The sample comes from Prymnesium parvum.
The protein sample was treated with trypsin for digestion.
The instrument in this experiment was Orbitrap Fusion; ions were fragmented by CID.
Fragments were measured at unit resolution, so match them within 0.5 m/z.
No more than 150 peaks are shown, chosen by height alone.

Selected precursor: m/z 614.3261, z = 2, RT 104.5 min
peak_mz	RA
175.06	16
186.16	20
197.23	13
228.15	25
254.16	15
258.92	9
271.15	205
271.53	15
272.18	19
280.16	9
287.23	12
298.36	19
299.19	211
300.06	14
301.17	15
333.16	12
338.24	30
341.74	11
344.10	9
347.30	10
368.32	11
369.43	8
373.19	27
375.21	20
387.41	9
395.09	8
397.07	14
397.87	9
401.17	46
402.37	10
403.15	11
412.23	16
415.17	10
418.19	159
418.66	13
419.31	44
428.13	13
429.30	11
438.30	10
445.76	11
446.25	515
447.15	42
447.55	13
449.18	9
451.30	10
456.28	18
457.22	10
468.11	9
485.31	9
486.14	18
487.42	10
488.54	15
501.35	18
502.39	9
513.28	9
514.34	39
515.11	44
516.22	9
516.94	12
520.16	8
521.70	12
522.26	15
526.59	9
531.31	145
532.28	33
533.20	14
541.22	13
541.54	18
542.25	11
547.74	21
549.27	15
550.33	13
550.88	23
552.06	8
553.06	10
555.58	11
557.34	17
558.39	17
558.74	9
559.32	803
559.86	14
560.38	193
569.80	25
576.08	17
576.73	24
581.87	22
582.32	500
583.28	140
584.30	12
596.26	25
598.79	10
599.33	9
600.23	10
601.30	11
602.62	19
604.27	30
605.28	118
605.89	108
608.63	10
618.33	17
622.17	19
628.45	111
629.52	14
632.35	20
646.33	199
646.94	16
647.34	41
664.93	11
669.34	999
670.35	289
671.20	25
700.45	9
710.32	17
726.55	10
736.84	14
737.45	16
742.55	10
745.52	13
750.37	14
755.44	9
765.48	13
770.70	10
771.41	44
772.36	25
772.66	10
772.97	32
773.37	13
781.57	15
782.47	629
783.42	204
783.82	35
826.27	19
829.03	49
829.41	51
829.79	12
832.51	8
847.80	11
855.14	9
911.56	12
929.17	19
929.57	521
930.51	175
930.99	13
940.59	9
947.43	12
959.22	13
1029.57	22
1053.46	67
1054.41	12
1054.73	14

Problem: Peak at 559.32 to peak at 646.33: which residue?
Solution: It works out to 87.01, which fits serine (S) (residue mass 87.03).

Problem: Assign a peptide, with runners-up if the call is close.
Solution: {"AGGLFLSPFYR": "99%"}

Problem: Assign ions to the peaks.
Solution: [(271.15, "a4"), (299.19, "b4"), (338.24, "y2"), (418.19, "a5"), (446.25, "b5"), (447.15, "b5 iso1"), (531.31, "a6"), (559.32, "b6"), (569.80, "y10-H2O^2"), (582.32, "y4"), (583.28, "y4 iso1"), (605.28, "precursor-H2O^2"), (628.45, "b7-H2O"), (629.52, "b7-H2O iso1"), (646.33, "b7"), (669.34, "y5"), (670.35, "y5 iso1"), (782.47, "y6"), (783.42, "y6 iso1"), (929.57, "y7"), (930.51, "y7 iso1"), (1053.46, "b10"), (1054.41, "b10 iso1")]